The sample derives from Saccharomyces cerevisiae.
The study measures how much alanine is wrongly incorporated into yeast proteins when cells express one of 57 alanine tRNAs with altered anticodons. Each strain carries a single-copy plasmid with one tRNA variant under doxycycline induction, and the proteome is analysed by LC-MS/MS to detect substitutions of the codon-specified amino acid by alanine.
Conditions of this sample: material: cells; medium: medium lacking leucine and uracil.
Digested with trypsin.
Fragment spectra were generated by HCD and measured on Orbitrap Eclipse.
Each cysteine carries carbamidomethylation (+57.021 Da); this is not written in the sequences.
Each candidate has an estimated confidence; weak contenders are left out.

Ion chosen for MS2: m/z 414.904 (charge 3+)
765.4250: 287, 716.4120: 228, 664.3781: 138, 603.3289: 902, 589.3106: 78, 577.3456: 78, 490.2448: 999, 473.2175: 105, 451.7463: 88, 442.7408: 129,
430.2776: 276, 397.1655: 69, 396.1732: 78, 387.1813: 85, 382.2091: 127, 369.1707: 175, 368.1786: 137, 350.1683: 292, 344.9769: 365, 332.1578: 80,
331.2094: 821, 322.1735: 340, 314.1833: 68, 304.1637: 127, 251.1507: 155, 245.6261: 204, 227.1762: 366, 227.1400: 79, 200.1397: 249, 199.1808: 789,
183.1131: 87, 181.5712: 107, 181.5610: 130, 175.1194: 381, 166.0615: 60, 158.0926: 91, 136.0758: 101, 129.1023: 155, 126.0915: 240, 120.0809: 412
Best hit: NLLHTSFVGVR
ID confidence: 99%
Modifications: none | Elemental formula: C56H91N17O15 | Monoisotopic mass: 1241.6881 Da | Share of listed intensity explained: 34% | Cleavages seen: 7 of 10 | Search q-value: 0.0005 | Protein: Killer toxin-resistance protein 5 (KRE5, P22023) | Residues: 688-698 | Precursor neutral mass: 1241.690 Da | Residues whose order the peaks leave open: N1-L3, G9-V10
What each peak is:
175.1194,y1
331.2094,y3
430.2776,y4
577.3456,y5
664.3781,y6
765.4250,y7
451.7463,y8²⁺
158.0926,y1-NH3
314.1833,y3-NH3
442.7408,y8-H2O²⁺
200.1397,a2
304.1637,internal FVG
473.2175,internal HTSF
120.0809,F immonium